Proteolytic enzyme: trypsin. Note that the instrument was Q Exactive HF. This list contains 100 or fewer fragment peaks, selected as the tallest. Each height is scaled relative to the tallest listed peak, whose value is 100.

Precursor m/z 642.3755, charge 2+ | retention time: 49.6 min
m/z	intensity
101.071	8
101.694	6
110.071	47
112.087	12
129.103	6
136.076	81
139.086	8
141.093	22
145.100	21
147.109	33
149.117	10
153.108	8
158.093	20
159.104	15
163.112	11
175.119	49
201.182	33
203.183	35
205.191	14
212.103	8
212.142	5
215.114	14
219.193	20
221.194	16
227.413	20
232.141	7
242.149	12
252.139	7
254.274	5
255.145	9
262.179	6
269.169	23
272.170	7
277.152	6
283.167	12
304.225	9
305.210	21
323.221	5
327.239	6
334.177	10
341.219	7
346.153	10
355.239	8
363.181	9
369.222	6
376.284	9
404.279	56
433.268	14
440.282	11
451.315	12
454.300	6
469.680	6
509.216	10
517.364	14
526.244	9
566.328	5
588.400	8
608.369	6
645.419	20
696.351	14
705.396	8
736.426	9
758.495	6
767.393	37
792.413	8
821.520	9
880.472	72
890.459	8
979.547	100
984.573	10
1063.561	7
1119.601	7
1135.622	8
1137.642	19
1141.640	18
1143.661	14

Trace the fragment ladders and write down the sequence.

The precursor has m/z 642.3755 and charge 2+, which gives a neutral mass of 1282.736 Da.

y ladder from the C-terminus, baseline water + proton = 19.018:
y1 175.119: +156.101 = R
y2 232.141: +57.022 = G
y3 363.181: +131.040 = M
y4 526.244: +163.063 = Y
y6 696.351: +170.107 = a gap consistent with A + V, or G + L/I
y7 767.393: +71.042 = A
y8 880.472: +113.079 = L/I
The last y ion falls 403.27 short of MH+, which corresponds to V with the terminal +304.21

b ladder (N-terminus first), start = proton (1.007):
b1 404.279: +403.272 = V with the terminal +304.21
b2 517.364: +113.085 = L/I
b3 588.400: +71.036 = A
b4 645.419: +57.019 = G
b5 758.495: +113.076 = L/I

So the match is [iTRAQ8plex]-VLAGLYMGR, and its mass works out to 1282.737 Da. These steps cannot tell L from I.

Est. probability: 99%
Matched peaks:
112.087,R-NH3 immonium
136.076,Y immonium
158.093,y1-NH3
175.119,y1
215.114,y2-NH3
232.141,y2
242.149,int. LAG
305.210,cleaved tag
334.177,int. GLY
346.153,y3-NH3
363.181,y3
376.284,a1
404.279,b1
509.216,y4-NH3
517.364,b2
526.244,y4
588.400,b3
645.419,b4
696.351,y6
758.495,b5
767.393,y7
880.472,y8